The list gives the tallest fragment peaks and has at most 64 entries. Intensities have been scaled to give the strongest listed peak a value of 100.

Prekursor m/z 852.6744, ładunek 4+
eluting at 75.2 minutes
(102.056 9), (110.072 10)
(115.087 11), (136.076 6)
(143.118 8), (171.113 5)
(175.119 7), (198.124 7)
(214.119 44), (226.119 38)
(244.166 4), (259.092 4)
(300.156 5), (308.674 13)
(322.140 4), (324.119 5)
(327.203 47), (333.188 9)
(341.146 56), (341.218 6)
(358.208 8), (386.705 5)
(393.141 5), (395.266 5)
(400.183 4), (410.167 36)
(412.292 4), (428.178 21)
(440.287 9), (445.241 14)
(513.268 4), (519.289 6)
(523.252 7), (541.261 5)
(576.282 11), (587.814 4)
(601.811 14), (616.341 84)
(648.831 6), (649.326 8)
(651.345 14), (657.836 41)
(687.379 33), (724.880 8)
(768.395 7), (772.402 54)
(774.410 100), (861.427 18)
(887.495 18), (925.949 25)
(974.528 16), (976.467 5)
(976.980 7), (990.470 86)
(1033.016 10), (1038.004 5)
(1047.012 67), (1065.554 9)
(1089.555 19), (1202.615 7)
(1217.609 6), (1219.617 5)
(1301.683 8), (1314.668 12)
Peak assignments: 175.119 [y1]; 333.188 [y3]; 519.289 [y5]; 616.341 [y6]; 308.674 [y6 2+]; 687.379 [y7]; 774.410 [y8]; 887.495 [y9]; 974.528 [y10]; 1089.555 [y11]; 1217.609 [y12]; 1314.668 [y13]; 657.836 [y13 2+]; 1065.554 [b9]; 1202.615 [b10]; 601.811 [b10 2+]; 1301.683 [b11]; 651.345 [b11 2+]; 724.880 [b12 2+]; 768.395 [b13 2+]; 861.427 [b15 2+]; 925.949 [b16 2+]; 990.470 [b17 2+]; 1047.012 [b18 2+]; 648.831 [y13-H2O 2+]; 649.326 [y13-NH3 2+]; 1038.004 [b18-H2O 2+]; 143.118 [int(VA-CO)]; 171.113 [int(VA)]; 198.124 [int(PQ-CO)]; 226.119 [int(PQ)]; 259.092 [int(EE)]; 341.146 [int(PQD)]; 428.178 [int(PQDS)]; 541.261 [int(PQDSL)]; 102.056 [immonium E]; 110.072 [immonium H]; 136.076 [immonium Y]
Best candidate: YYMRPVLAAHVFSGEEELPQDSLSAPSVASR with an M+1 precursor
Conf.: 90%
Also possible: none close
Chemical formula: C151H232N40O48S | Theoretical neutral mass: 3405.6663 Da | Matched intensity: 71% | Backbone bonds with an ion: 19 of 30 | Protein match: Equilibrative nucleoside transporter 3 (SLC29A3, Q9BZD2) | Measured neutral mass: 3406.668 Da (M+1 peak)

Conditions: Organism of origin: Homo sapiens. Sample details: material: bladder tissue; method: LC-MS/MS, Q Exactive HF. The peptides come from proteins digested with trypsin. Fragmented using HCD.